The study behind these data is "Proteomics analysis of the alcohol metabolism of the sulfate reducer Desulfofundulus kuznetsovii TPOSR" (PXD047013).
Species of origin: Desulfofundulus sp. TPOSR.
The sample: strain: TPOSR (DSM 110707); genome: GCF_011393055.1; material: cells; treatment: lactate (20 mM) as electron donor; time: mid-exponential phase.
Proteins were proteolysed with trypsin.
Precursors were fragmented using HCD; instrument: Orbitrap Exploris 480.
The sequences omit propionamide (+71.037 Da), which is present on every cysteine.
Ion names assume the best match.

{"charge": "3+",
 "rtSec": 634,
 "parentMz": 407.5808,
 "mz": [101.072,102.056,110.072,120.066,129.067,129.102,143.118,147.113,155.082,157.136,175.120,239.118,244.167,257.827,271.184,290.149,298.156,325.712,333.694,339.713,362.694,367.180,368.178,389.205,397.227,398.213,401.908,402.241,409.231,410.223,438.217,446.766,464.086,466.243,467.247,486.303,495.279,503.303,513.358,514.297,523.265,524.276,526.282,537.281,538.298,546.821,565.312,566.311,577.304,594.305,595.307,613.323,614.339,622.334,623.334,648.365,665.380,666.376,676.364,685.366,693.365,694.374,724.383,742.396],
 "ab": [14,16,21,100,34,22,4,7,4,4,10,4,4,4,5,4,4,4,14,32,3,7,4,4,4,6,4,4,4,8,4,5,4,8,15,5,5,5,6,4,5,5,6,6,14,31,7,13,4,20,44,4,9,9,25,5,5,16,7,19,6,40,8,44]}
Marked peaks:
| m/z | ion |
|---|---|
| 175.120 | y1 +R |
| 271.184 | y4++ +PLR |
| 339.713 | y5++ +H |
| 397.227 | y6++ +D |
| 446.766 | y7++ +V |
| 503.303 | y8++ +I |
| 546.821 | y9++ +S |
| 401.908 | prec-NH3+++ |
| 110.072 | Imm-H |
| 402.241 | prec-NH3+++ 13C |
Best match: KSIVDHPLRR (very strong)
Calculated monoisotopic mass: 1219.7149 Da
Error: +4.6 ppm
Backbone bonds with an ion: 7 of 9
Source protein: Fumarate hydratase subunit alpha (SAMN02745219_00424, A0A1M6BKT2)
Observed mass: 1219.721 Da